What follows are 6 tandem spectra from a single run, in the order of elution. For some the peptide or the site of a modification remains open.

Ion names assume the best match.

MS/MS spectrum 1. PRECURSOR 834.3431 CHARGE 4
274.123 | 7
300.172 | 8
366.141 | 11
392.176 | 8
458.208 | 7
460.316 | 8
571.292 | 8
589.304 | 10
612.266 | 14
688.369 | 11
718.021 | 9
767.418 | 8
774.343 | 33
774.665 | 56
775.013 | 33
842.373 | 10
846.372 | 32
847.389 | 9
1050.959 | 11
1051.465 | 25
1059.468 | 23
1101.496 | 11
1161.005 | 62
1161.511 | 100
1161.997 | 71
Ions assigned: nothing assigned
Likeliest peptide: no reliable match

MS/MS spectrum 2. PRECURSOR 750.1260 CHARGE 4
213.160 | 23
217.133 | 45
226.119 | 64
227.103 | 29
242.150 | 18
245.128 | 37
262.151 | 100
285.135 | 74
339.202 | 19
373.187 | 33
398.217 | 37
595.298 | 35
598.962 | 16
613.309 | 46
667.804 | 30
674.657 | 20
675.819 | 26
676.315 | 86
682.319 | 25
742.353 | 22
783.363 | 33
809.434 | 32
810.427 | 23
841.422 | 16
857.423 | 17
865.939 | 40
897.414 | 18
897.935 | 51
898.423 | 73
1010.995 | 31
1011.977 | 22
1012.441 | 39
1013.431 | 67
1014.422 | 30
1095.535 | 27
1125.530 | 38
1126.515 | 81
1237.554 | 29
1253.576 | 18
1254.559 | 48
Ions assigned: 262.151 y2 +SR, 742.353 y6, 841.422 y7 +V, 1125.530 y9 +HF, 897.935 y16 2+, 598.962 y16 3+, 1010.995 y18 2+ +PE, 285.135 b2 +FH, 398.217 b3 +I, 613.309 b5 +QS, 809.434 b7 +PV, 245.128 y2-NH3, 865.939 y16-CH4SO 2+, 595.298 b5-H2O
Likeliest peptide: FHIQSPVPAPEPGKNTGDHFVLYM[Oxidation]GSR
Estimated confidence: good, 90%
Mods: oxidation on M24; Error: +4.9 ppm; Residues whose order the peaks leave open: F1-H2, Q4-S5, P6-V7, P8-A9, P10-E11, P12-D18, H19-F20, L22-G25, S26-R27

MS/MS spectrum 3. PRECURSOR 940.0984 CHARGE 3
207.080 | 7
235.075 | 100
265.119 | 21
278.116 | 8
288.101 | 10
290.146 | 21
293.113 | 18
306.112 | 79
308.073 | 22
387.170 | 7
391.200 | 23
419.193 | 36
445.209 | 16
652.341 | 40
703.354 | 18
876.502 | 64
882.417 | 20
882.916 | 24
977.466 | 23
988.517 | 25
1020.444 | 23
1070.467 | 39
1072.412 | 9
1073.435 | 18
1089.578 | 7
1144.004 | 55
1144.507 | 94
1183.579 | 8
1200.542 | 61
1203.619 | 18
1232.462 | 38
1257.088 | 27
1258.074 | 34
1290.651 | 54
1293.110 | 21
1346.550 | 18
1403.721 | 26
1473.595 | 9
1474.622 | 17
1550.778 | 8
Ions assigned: 290.146 y2 +DR, 977.466 y8, 652.341 y11 2+ +IGR, 882.417 y15 2+, 1070.467 y18 2+ +TC[Carbamidomethyl]D, 1144.004 y19 2+ +F, 1257.088 y21 2+ +II, 235.075 b2 +M[Oxidation]S, 306.112 b3 +A, 419.193 b4 +I, 1200.542 b21 2+, 288.101 b3-H2O, 207.080 a2, 278.116 a3, 391.200 a4, 882.916 y15 2+ M+1, 1144.507 y19 2+ M+1
Likeliest peptide: M[Oxidation]SAIIFTC[Carbamidomethyl]DESEDIGRPQVFSEDR
Estimated confidence: good, 90%
Mods: oxidation on M1 and carbamidomethylation on C8; Error: +5.3 ppm; Protein match: Cation-independent mannose-6-phosphate receptor (Igf2r, Q07113); Residues whose order the peaks leave open: M1-S2, T7-D9, E10-D13, I14-R16, P17-S21, D23-R24

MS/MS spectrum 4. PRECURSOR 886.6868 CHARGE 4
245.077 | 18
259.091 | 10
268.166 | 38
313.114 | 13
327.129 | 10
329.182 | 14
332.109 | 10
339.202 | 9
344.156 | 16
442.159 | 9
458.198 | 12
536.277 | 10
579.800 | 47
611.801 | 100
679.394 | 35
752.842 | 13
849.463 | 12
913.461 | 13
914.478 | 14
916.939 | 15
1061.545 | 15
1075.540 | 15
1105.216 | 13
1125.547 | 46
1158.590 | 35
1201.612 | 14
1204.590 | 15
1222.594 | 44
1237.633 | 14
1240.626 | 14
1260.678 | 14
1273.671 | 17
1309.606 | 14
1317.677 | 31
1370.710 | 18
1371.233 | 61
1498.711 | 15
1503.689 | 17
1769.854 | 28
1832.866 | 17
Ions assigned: 679.394 y5, 913.461 y7 +M[Oxidation]S, 1125.547 y9 +PD, 1222.594 y10 +P, 611.801 y10 2+, 1832.866 y16, 916.939 y16 2+, 1201.612 y21 2+, 1370.710 y25 2+, 344.156 b3 +SQQ, 849.463 y7-CH4SO, 1061.545 y9-CH4SO, 1158.590 y10-CH4SO, 1204.590 y10-H2O, 579.800 y10-CH4SO 2+, 327.129 b3-NH3, 245.077 int. DE, 259.091 int. EE, 268.166 int. PVA, 329.182 int. SQL, 332.109 int. SDE, 339.202 int. PVAA
Likeliest peptide: SQQSDEEPVAASQLLKPHTTSSPPDM[Oxidation]SPFFLR
Estimated confidence: good, 90%
Mods: oxidation on M26; Error: +5.5 ppm; Protein match: E3 ubiquitin-protein ligase UBR4 (Ubr4, A2AN08); Residues whose order the peaks leave open: S1-Q3, S4-E7, P8-A11, S12-K16, P17-S22, P24-D25, M26-S27, P28-R32

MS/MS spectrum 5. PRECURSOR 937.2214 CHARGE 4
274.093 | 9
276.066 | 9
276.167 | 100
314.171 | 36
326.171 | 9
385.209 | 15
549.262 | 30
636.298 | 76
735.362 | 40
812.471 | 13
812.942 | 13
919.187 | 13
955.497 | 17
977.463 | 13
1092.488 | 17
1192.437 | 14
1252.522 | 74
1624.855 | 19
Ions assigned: 276.167 y2 +TR, 549.262 y5 +TGD, 636.298 y6 +S, 735.362 y7 +V, 977.463 y9 +NQ, 1092.488 y10 +D, 1252.522 y11 +C[Carbamidomethyl], 314.171 b3 +DVV, 385.209 b4 +A, 955.497 b9, 1624.855 b16, 812.942 b16 2+, 276.066 int. C[Carbamidomethyl]D, 326.171 int. DPL
Likeliest peptide: DVVAQESLLDGGNKVVIGGFGDPLIC[Carbamidomethyl]DNQVSTGDTR
Estimated confidence: good, 90%
Mods: carbamidomethylation on C26; Error: +8.0 ppm; Protein match: Agrin (Agrn, M0QWP1); Residues whose order the peaks leave open: D1-V3, Q5-L9, D10-V16, I17-I25, N28-Q29, T32-D34, T35-R36

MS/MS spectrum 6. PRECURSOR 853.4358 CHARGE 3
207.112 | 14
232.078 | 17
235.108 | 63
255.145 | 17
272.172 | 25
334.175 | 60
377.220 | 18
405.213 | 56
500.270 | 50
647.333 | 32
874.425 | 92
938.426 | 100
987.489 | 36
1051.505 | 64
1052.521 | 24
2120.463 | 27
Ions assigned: 272.172 y2 +PR, 500.270 y4 +PM, 647.333 y5 +F, 938.426 y8 +GSM[Oxidation], 1051.505 y9 +L, 235.108 b2 +YA, 334.175 b3 +V, 405.213 b4 +A, 255.145 y2-NH3, 874.425 y8-CH4SO, 207.112 a2, 377.220 a4
Likeliest peptide: YAVAIGSLC[Carbamidomethyl]ALSTSLLGSM[Oxidation]FPMPR
Estimated confidence: good, 90%
Mods: carbamidomethylation on C9 and oxidation on M19; Error: +4.4 ppm; Protein match: High affinity cationic amino acid transporter 1 (Slc7a1, Q09143); Residues whose order the peaks leave open: Y1-A2, I5-L15, G17-M19, P21-M22, P23-R24

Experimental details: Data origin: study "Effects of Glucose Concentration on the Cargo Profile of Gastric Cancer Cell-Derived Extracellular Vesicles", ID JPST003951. Species: Mus musculus. EVs isolated from conditioned media of GAN-KP cells; proteins analysed by LC-MS/MS on a Q Exactive and searched against SwissProt Mus musculus. Conditions of this sample: strain: GAN-KP gastric cancer cells; material: extracellular vesicles from conditioned medium. Cleaved with trypsin. Instrument used: Q Exactive.